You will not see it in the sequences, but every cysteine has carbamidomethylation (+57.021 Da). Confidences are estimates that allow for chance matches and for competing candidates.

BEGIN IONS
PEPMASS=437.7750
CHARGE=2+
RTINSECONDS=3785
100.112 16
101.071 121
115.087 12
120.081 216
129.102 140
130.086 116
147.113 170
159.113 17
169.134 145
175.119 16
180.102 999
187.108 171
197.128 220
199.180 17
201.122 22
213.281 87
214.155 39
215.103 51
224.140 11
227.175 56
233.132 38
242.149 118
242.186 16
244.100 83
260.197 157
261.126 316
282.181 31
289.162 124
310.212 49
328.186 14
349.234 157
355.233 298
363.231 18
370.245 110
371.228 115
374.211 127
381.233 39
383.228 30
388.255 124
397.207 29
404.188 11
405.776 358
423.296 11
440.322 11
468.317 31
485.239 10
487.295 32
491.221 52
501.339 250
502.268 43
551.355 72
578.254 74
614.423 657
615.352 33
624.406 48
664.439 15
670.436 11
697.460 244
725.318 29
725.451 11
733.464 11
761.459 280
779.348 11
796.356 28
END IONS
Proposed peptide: LM(ox)LLQIK - 99%
Monoisotopic mass: 873.5358 Da
Mass error: -0.4 ppm
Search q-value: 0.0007
Order not fixed by the main ion series: none
Explained peaks: 147.113 is y1, 260.197 is y2, 388.255 is y3, 501.339 is y4, 614.423 is y5, 761.459 is y6, 381.233 is y6^2+, 261.126 is b2, 374.211 is b3, 487.295 is b4, 615.352 is b5, 129.102 is y1-18, 130.086 is y1-17, 242.186 is y2-18, 370.245 is y3-18, 371.228 is y3-17, 697.460 is y6-64, 349.234 is y6-64^2+, 197.128 is b2-64, 310.212 is b3-64, 423.296 is b4-64, 551.355 is b5-64, 664.439 is b6-64, 233.132 is a2, 405.776 is prec-64^2+, 355.233 is int. LLQ, 468.317 is int. LLQI, 502.268 is int. M(ox)LLQ, 101.071 is immonium Q

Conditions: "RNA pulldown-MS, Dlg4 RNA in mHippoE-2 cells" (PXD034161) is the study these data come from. The origin of the sample is Mus musculus. The sample: strain: mHippoE-2; material: hippocampal cell line lysate; extract: RNA pulldown, streptavidin-agarose, biotin elution. Protein digestion was performed with trypsin. Note that the instrument was Q Exactive HF.